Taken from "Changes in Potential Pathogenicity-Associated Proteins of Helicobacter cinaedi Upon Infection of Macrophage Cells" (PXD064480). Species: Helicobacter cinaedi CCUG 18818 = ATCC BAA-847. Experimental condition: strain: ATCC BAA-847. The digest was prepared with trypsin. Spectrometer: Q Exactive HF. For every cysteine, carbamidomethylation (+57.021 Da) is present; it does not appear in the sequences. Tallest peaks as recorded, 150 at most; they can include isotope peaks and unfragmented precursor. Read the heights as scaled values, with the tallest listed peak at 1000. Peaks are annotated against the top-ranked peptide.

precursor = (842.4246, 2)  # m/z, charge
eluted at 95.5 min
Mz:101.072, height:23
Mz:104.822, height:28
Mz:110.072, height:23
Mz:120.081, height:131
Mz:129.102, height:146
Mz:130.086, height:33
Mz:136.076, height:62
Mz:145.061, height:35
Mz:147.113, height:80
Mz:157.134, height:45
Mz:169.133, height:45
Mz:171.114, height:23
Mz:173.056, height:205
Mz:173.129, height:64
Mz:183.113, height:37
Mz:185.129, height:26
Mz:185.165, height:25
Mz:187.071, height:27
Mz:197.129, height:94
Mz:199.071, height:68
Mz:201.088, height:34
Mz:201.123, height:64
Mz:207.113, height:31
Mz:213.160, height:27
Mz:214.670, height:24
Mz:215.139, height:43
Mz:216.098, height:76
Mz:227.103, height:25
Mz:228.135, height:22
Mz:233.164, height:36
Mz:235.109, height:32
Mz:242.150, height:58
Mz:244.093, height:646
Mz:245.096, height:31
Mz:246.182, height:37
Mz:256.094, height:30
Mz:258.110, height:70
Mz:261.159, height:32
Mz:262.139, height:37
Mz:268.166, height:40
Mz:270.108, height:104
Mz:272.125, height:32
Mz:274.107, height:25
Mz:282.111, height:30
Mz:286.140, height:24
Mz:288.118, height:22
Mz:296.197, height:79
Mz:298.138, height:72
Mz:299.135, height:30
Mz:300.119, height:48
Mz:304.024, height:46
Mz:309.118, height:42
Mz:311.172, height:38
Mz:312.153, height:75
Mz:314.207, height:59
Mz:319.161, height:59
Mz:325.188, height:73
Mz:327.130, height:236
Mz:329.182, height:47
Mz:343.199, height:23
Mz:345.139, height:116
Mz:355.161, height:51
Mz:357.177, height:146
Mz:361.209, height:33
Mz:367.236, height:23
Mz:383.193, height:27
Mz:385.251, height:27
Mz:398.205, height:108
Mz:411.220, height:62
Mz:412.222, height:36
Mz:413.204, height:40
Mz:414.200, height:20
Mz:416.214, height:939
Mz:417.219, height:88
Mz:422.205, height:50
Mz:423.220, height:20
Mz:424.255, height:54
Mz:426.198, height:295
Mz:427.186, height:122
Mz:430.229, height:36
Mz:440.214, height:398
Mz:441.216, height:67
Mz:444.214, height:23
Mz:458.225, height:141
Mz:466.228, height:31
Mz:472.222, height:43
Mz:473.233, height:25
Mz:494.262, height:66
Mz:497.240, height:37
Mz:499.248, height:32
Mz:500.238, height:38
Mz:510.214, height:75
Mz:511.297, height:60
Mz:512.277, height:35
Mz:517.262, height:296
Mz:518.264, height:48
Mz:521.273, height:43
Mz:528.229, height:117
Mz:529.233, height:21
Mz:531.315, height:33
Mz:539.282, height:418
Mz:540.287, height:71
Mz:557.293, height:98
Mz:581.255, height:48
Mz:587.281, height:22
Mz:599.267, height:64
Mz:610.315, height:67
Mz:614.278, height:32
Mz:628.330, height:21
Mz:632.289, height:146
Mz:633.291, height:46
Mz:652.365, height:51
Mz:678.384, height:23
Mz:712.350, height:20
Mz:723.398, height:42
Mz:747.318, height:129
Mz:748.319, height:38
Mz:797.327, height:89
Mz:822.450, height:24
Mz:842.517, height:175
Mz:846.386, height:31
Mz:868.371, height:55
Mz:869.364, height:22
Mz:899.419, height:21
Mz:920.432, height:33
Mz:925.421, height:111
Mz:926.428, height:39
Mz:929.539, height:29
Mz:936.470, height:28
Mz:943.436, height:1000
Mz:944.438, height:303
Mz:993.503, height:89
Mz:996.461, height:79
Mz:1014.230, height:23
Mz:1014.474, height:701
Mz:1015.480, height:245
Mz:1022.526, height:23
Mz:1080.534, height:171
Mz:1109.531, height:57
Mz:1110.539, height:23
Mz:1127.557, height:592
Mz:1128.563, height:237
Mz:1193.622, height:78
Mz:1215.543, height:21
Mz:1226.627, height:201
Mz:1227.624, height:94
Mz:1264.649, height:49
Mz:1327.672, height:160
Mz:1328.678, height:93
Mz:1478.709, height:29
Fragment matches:
147.113 → y1
262.139 → y2
319.161 → y3
416.214 → y4
517.262 → y5
632.289 → y6
747.318 → y7
846.386 → y8
943.436 → y9
472.222 → y9(2+)
1014.474 → y10
1127.557 → y11
1226.627 → y12
1327.672 → y13
173.056 → b2
244.093 → b3
357.177 → b4
458.225 → b5
557.293 → b6
129.102 → y1-18
130.086 → y1-17
398.205 → y4-18
499.248 → y5-18
500.238 → y5-17
614.278 → y6-18
925.421 → y9-18
996.461 → y10-18
440.214 → b5-18
539.282 → b6-18
652.365 → b7-18
723.398 → b8-18
145.061 → a2
216.098 → a3
329.182 → a4
430.229 → a5
157.134 → int(AL-28)
169.133 → int(PV-28)
173.129 → int(TV-28)
183.113 → int(TV-18)
185.129 → int(AL)
185.165 → int(VI-28)
197.129 → int(PV)
201.123 → int(TV)
213.160 → int(VI)
215.139 → int(LT)
242.150 → int(GAL)
268.166 → int(APV)
270.108 → int(PGD)
296.197 → int(LTV-18)
312.153 → int(PVD)
314.207 → int(LTV)
343.199 → int(GALT)
383.193 → int(APVD)
528.229 → int(PVDDT)
245.096 → b3 iso1
417.219 → y4 iso1
441.216 → b5-18 iso1
518.264 → y5 iso1
529.233 → int(PVDDT) iso1
540.287 → b6-18 iso1
633.291 → y6 iso1
748.319 → y7 iso1
926.428 → y9-18 iso1
944.438 → y9 iso1
1015.480 → y10 iso1
1128.563 → y11 iso1
1227.624 → y12 iso1
1328.678 → y13 iso1
Candidate: DGALTVIAPVDDTPGDK, 99%
Molecular formula: C72H118N18O28
Calculated mass: 1682.8363 Da
Mass error: -1.0 ppm
Intensity explained: 70%
Bonds covered: 15 of 16
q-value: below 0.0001
Neutral mass: 1682.835 Da
Residues whose order the peaks leave open: D1-G2
Another precursor seems to contribute: FSGEALSGNSGFGIDVK, charge 2, m/z 842.91; its peaks: b2 235.109, y2 246.182, y3 361.209, y5 531.315, y6 678.384, y10 993.503, y11 1080.534, y12 1193.622, y13 1264.649